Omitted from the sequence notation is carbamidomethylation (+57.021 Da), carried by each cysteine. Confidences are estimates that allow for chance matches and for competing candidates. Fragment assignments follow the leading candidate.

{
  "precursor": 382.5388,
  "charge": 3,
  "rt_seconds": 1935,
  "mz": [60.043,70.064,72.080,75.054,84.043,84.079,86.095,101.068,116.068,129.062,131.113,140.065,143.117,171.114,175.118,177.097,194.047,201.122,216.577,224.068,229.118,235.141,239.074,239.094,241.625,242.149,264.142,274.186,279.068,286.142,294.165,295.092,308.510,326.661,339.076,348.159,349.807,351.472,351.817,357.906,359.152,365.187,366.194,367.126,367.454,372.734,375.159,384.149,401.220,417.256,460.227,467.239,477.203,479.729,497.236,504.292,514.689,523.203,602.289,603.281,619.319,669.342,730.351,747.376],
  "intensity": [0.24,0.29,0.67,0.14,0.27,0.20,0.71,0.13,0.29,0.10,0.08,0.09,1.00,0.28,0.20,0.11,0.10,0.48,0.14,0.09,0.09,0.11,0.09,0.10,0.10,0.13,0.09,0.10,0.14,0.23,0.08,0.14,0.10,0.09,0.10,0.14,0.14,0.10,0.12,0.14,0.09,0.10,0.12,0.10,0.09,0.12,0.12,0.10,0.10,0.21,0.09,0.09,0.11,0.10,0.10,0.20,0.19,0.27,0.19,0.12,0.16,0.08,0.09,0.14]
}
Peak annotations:
175.118 → y1 +R
417.256 → y3 +AK(+43.01)
504.292 → y4 +S
619.319 → y5 +D
747.376 → y6 +Q
171.114 → b2 +GI
286.142 → b3 +D
602.289 → y5-NH3
730.351 → y6-NH3
365.187 → y6-H2O^2
479.729 → y8-NH3^2
143.117 → a2
86.095 → imm. L/I
Proposed peptide: GIDLQDSAK(+43.01)R
Est. probability: 0.90
Other possibilities: -
PTMs: carbamylation on K9 | Chemical formula: C46H80N16O18 | Calculated monoisotopic mass: 1144.5837 Da | Precursor mass error: +9.5 ppm | Share of listed intensity explained: 33% | Bonds covered: 7 of 9 | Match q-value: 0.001 | Organism: Haloferax mediterranei | Precursor neutral mass: 1144.595 Da | Order not shown by the fragments: G1-I2, A8-K9

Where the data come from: The sample under study is from Haloferax mediterranei ATCC 33500. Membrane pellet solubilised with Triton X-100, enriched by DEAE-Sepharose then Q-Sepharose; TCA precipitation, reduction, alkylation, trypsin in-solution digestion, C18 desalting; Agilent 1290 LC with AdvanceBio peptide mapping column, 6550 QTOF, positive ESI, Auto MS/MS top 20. Experimental condition: strain: R-4 (ATCC 33500); material: membrane fraction (detergent micelles); genotype: wild type; treatment: anaerobic with 50 mM nitrate (denitrifying); time: 6 days anaerobic incubation; medium: 20% salt water with 0.5% yeast extract; extract: Triton X-100 solubilised membrane proteins; method: reversed-phase peptide LC, positive ESI QTOF, Auto MS/MS. Proteolysis was carried out with trypsin. Fragmentation technique: CID.